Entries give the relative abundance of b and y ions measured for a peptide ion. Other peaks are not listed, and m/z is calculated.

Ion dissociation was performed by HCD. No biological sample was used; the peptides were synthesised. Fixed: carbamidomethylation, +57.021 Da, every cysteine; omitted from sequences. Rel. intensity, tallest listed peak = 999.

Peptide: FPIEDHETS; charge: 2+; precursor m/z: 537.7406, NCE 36
106.050 -> 247 <y1>
207.098 -> 494 <y2>
245.128 -> 644 <b2>
370.174 -> 365 <b6++>
464.206 -> 473 <y8++>
473.199 -> 462 <y4>
588.226 -> 387 <y5>
602.282 -> 333 <b5>
717.269 -> 999 <y6>
739.341 -> 612 <b6>
830.353 -> 935 <y7>
927.405 -> 483 <y8>

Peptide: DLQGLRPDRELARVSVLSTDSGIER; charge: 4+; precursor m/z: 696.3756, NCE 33
175.119 -> 666 <y1>
229.118 -> 166 <b2>
561.299 -> 999 <y5>
630.013 -> 833 <y17+++>
676.326 -> 166 <y6>
700.706 -> 166 <y19+++>
741.401 -> 999 <b20+++>
777.374 -> 166 <y7>
789.419 -> 333 <b22+++>
801.944 -> 166 <y15++>
864.406 -> 333 <y8>
866.465 -> 166 <y16++>
870.128 -> 166 <b24+++>
895.463 -> 500 <b8>

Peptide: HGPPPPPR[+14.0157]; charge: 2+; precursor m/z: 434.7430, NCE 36
189.135 -> 100 <y1>
195.088 -> 949 <b2>
240.650 -> 250 <y4++>
243.627 -> 20 <b5++>
286.187 -> 50 <y2>
289.176 -> 549 <y5++>
337.703 -> 190 <y6++>
366.214 -> 60 <y7++>
383.240 -> 210 <y3>
389.193 -> 40 <b4>
480.293 -> 859 <y4>
486.246 -> 10 <b5>
577.346 -> 999 <y5>
674.398 -> 629 <y6>
731.420 -> 549 <y7>

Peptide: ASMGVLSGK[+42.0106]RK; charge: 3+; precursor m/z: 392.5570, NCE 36
147.113 -> 50 <y1>
159.076 -> 140 <b2>
265.674 -> 20 <y4++>
303.214 -> 60 <y2>
309.190 -> 220 <y5++>
365.732 -> 250 <y6++>
415.266 -> 20 <y7++>
443.777 -> 90 <y8++>
473.319 -> 50 <y3>
509.297 -> 10 <y9++>
530.341 -> 290 <y4>
617.373 -> 999 <y5>
730.457 -> 749 <y6>
829.525 -> 70 <y7>
886.547 -> 280 <y8>

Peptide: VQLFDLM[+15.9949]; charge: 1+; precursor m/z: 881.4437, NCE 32
166.053 -> 430 <y1>
228.134 -> 999 <b2>
279.137 -> 420 <y2>
341.218 -> 529 <b3>
394.164 -> 130 <y3>
488.287 -> 40 <b4>
541.233 -> 190 <y4>
603.314 -> 110 <b5>
654.317 -> 90 <y5>

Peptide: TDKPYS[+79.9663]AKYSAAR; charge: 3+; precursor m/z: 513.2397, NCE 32
175.119 -> 130 <y1>
217.082 -> 120 <b2>
246.156 -> 40 <y2>
284.148 -> 60 <y5++>
317.193 -> 110 <y3>
345.177 -> 40 <b3>
348.195 -> 60 <y6++>
383.714 -> 50 <y7++>
404.225 -> 699 <y4>
567.289 -> 999 <y5>
597.271 -> 200 <y10++>
661.319 -> 100 <y11++>
695.383 -> 110 <y6>
718.832 -> 40 <y12++>
766.421 -> 40 <y7>

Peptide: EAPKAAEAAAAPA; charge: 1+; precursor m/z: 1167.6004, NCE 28
497.272 -> 190 <b5>
568.309 -> 320 <b6>
697.352 -> 70 <b7>
768.389 -> 80 <b8>
839.426 -> 170 <b9>
910.463 -> 350 <b10>
967.521 -> 40 <y11>
981.500 -> 999 <b11>

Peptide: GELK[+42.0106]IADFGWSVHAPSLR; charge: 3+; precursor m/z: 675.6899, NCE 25
187.071 -> 70 <b2>
272.166 -> 20 <y5++>
300.155 -> 80 <b3>
340.696 -> 20 <y6++>
433.746 -> 30 <y8++>
470.261 -> 210 <b4>
472.288 -> 80 <y4>
526.785 -> 20 <y9++>
543.325 -> 50 <y5>
583.345 -> 100 <b5>
628.830 -> 140 <y11++>
680.384 -> 80 <y6>
686.344 -> 160 <y12++>
721.862 -> 939 <y13++>
769.409 -> 30 <b7>
778.404 -> 999 <y14++>
863.457 -> 340 <y15++>
866.484 -> 40 <y8>
919.999 -> 110 <y16++>